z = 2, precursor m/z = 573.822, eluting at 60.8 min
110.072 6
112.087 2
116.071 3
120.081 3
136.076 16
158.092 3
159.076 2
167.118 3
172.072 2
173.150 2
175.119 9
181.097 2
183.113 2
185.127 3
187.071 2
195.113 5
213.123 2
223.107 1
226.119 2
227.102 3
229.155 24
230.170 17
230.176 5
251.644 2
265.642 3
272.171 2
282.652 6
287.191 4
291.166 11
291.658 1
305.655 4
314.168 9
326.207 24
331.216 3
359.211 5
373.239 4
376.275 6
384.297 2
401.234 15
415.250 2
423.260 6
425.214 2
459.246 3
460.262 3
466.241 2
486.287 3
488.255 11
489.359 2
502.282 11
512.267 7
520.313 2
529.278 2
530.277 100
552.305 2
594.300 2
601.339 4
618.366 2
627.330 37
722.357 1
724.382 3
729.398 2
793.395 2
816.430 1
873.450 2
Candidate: [TMT6plex]-GNEPPPPPL 99%
Modified residues: a TMT 6/10/11-plex tag on the N-terminus | Elemental formula: C50[13C]4H84N11[15N]O15 | Backbone bonds with an ion: 7 of 8 | Species: Homo sapiens | Residues the ladder does not order: P8-L9
Interpreted peaks:
m/z 167.118: internal PP-CO
m/z 195.113: internal PP
m/z 227.102: internal EP
m/z 229.155: y2+
m/z 230.170: whole tag
m/z 287.191: b1+
m/z 326.207: y3+
m/z 373.239: a2+
m/z 401.234: b2+
m/z 423.260: y4+
m/z 502.282: a3+
m/z 512.267: b3-H2O+
m/z 520.313: y5+
m/z 530.277: b3+
m/z 627.330: b4+
m/z 724.382: b5+

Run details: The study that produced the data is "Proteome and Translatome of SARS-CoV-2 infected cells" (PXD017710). Biological source: Homo sapiens. Proteolytic enzyme: trypsin. How were the spectra acquired? On Q Exactive HF, using HCD.